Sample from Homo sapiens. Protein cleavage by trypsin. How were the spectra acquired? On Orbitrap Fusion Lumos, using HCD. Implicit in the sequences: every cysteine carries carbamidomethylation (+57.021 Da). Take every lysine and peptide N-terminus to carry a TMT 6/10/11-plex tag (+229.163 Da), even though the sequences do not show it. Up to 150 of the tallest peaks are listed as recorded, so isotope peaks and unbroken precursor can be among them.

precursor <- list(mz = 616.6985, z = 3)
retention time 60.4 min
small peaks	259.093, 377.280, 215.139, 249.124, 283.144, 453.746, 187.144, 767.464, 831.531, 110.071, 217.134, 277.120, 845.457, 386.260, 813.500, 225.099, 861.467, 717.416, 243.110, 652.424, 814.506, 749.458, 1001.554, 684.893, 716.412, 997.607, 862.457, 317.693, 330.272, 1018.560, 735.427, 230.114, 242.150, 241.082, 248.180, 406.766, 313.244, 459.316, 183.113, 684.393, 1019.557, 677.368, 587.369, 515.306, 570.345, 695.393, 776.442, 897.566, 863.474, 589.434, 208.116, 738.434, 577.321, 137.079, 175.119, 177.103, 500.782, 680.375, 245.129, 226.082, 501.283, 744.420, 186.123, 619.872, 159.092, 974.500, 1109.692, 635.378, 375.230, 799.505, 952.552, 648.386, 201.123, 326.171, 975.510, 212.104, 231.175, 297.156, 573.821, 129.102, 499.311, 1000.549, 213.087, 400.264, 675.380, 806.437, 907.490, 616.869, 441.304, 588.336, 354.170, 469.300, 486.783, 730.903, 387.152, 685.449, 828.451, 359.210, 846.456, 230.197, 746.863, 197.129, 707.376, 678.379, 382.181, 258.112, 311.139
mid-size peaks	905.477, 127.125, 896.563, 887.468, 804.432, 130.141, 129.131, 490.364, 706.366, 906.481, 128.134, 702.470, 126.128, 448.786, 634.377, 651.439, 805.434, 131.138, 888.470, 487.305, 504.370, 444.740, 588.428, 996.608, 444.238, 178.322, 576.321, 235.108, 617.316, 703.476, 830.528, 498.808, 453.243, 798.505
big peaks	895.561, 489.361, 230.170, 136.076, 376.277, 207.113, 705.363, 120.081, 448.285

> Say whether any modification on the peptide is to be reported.
No, none.

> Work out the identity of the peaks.
489.361 (y2), 230.170 (intact tag), 376.277 (y1), 705.363 (b5), 905.477 (b7), 127.125 (reporter), 887.468 (b7-18), 804.432 (b6), 130.141 (reporter), 129.131 (reporter), 490.364 (y2 isotope), 706.366 (b5 isotope), 906.481 (b7 isotope), 128.134 (reporter), 702.470 (y4), 126.128 (reporter), 805.434 (b6 isotope), 131.138 (reporter), 888.470 (b7-18 isotope), 588.428 (y3), 576.321 (b4), 703.476 (y4 isotope), 830.528 (y5), 377.280 (y1 isotope), 831.531 (y5 isotope), 813.500 (y5-17), 814.506 (y5-17 isotope), 1018.560 (b8), 1019.557 (b8 isotope), 677.368 (a5), 589.434 (y3 isotope), 577.321 (b4 isotope), 231.175 (intact tag isotope), 1000.549 (b8-18), 806.437 (b6 2nd isotope), 907.490 (b7 2nd isotope), 685.449 (y4-17)

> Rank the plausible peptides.
TSSAEVTIQNVIK [0.99]

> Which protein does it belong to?
Adhesion G protein-coupled receptor E5 (ADGRE5, P48960), residues 291 to 303.

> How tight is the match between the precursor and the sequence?
By calculation the m/z is 616.6996, which means an error of -1.8 ppm.

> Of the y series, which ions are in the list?
y1, y2, y3, y4 and y5.